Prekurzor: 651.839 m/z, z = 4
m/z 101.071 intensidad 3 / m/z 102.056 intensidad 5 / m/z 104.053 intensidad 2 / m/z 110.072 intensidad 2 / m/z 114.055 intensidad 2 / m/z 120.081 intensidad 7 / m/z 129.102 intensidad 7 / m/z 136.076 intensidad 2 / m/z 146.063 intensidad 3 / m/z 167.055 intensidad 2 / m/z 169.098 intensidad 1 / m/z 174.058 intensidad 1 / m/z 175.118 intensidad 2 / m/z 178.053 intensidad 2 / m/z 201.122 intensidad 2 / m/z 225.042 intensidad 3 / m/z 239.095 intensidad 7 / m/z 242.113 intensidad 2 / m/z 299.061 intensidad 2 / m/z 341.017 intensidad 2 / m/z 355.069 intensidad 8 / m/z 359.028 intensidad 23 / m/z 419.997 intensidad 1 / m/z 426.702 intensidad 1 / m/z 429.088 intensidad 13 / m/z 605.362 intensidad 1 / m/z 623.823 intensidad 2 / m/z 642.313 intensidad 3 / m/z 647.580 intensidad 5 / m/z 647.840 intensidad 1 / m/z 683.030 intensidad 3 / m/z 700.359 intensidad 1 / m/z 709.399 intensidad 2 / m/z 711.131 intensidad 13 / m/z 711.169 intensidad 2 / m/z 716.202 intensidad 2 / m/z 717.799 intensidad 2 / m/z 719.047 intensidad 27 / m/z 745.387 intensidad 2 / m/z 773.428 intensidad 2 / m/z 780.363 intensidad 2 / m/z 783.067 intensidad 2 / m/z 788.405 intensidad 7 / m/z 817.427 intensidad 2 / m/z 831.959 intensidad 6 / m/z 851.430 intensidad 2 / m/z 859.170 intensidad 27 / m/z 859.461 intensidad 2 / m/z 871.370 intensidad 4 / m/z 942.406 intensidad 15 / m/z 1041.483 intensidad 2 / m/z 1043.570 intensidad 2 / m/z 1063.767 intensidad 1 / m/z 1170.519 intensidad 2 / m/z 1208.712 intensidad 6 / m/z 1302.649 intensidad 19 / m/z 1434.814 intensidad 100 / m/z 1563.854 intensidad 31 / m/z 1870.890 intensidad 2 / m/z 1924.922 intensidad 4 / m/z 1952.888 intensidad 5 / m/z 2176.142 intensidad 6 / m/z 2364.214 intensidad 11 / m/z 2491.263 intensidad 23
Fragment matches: 175.12 y1 | 1208.71 y10 | 1434.81 y12 | 1563.85 y13 | 831.96 y14(2+) | 745.39 y19(3+) | 788.41 y20(3+) | 2491.26 y21 | 114.06 b1 | 242.11 b2 | 871.37 b7 | 942.41 b8 | 1041.48 b9 | 1170.52 b10 | 709.40 y12-NH3(2+) | 773.43 y13-H2O(2+) | 647.58 precursor-NH3(4+) | 201.12 internal LS | 101.07 Imm-Q | 102.06 Imm-E | 110.07 Imm-H
Sequence: (ac)-AQERPSC(cam)AVEPEHVQRLLLSSR 0.90
PTMs: acetylation on the N-terminus and carbamidomethylation on C7
Chemical formula: C109H182N36O36S
Monoisotopic mass: 2603.3238 Da
Explained intensity: 49%
Bond coverage: 9 of 21
Source protein: Cytidine deaminase (Cda, P56389)
Observed mass: 2603.327 Da
Order not fixed by the main ion series: R4-C7, P11-E12, H13-S21

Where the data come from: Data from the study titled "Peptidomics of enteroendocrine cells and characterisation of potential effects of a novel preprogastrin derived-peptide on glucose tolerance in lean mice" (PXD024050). The sample was obtained from Mus musculus. Digestion enzyme: none used. What were the spectra measured on? Q Exactive.